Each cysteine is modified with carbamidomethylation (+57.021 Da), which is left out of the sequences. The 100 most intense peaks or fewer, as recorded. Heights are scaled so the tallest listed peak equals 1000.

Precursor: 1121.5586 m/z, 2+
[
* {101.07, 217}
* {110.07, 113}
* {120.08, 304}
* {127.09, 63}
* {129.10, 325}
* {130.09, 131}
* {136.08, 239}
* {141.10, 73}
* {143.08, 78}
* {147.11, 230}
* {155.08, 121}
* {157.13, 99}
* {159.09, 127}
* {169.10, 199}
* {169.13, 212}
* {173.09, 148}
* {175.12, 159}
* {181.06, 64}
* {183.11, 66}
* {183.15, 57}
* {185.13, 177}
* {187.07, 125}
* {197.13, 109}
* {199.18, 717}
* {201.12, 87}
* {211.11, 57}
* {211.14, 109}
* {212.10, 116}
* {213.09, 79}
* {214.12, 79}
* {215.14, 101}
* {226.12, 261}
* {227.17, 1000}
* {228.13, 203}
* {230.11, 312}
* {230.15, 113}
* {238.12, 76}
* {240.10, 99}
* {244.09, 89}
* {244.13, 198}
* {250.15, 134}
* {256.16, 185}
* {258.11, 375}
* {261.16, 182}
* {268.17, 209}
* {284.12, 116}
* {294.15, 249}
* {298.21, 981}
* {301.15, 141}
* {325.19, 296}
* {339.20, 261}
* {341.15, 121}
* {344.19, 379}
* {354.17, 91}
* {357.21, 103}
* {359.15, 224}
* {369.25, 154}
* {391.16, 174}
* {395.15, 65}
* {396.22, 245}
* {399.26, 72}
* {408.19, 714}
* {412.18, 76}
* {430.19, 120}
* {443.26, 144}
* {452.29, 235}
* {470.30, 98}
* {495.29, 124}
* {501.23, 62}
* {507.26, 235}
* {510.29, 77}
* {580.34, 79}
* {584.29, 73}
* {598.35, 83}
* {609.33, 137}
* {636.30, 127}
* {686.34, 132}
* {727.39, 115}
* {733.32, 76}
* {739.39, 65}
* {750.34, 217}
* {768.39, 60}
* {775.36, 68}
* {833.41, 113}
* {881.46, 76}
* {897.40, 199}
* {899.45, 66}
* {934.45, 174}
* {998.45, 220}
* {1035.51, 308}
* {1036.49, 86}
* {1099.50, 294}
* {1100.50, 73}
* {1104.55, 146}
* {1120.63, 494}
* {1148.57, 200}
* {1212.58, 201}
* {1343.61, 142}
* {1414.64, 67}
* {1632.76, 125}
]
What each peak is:
Q immonium	101.07
F immonium	120.08
y1-H2O	129.10
y1-NH3	130.09
AA internal	143.08
y1	147.11
AT-H2O internal	155.08
LA-CO internal	157.13
AT internal	173.09
LA internal	185.13
LT-H2O internal	197.13
a2	199.18
TQ-H2O internal	212.10
VN internal	214.12
LT internal	215.14
AAT-H2O internal	226.12
b2	227.17
TQ internal	230.11
y2-CH4SO	230.15
QE-H2O internal	240.10
NE internal	244.09
AAT internal	244.13
LAA internal	256.16
QE internal	258.11
y2	294.15
b3	298.21
ATQ internal	301.15
TQE-H2O internal	341.15
y3-CH4SO	344.19
LAAT internal	357.21
TQE internal	359.15
b4	369.25
y3-NH3	391.16
y3	408.19
ATQE internal	430.19
y4-CH4SO	443.26
b5-H2O	452.29
b5	470.30
y4	507.26
b6-H2O	580.34
b6	598.35
y5	636.30
b7	727.39
y6-NH3	733.32
y6	750.34
y7-CH4SO	833.41
b9-H2O	881.46
y7	897.40
y8	998.45
y9-CH4SO	1035.51
y9	1099.50
y10	1212.58
y11	1343.61
y12	1414.64
Rank 1: LLAATQETAMLTTFNEVNM[+15.9949]K
Estimated probability: 99%
PTMs: oxidation on M19 | Chemical formula: C96H160N24O33S2 | Calculated mass: 2241.1021 Da | Matched intensity: 67% | Order not shown by the fragments: none

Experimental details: The protease here was trypsin. For these measurements the instrument was Q Exactive. Fragments with a clear isotope pattern were recalculated as singly charged ions.